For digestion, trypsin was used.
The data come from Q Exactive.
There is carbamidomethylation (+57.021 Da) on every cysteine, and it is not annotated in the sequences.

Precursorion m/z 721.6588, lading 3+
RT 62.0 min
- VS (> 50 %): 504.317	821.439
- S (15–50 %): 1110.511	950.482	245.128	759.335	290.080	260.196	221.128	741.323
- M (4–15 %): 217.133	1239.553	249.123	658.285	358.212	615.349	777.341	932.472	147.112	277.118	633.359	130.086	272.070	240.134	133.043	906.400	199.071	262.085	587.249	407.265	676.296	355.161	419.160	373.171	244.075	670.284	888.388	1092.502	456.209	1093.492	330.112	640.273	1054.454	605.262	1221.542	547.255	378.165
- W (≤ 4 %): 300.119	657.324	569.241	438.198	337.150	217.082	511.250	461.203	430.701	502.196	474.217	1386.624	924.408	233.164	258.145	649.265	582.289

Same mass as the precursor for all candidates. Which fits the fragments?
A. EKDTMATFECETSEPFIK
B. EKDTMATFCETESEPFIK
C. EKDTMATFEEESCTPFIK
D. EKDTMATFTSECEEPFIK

A fits best. Matched b and y fragment ions: 17 for A, 15 for B, 14 for C and 14 for D.

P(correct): 0.99
Ion assignments: 130.09 y1-NH3+, 133.04 imm(C(cam)), 147.11 y1+, 199.07 internal DT-H2O, 217.08 internal DT, 217.13 internal PF-CO, 221.13 internal TF-CO, 240.13 b2-H2O+, 245.13 internal PF, 249.12 internal TF, 258.15 b2+, 260.20 y2+, 262.09 internal EC-CO, 272.07 internal EC-H2O, 277.12 internal FE, 290.08 internal EC, 355.16 b3-H2O+, 358.21 internal PFI, 373.17 b3+, 378.17 internal TFE, 407.27 y3+, 419.16 internal DTMA, 456.21 b4-H2O+, 461.20 internal SEPF, 474.22 b4+, 504.32 y4+, 587.25 b5-H2O+, 605.26 b5+, 615.35 y5-H2O+, 633.36 y5+, 658.29 b6-H2O+, 676.30 b6+, 759.34 b7-H2O+, 777.34 b7+, 821.44 y7+, 906.40 b8-H2O+, 924.41 b8+, 932.47 y8-H2O+, 950.48 y8+, 1092.50 y9-H2O+, 1093.49 y9-NH3+, 1110.51 y9+, 1221.54 y10-H2O+, 1239.55 y10+, 1386.62 y11+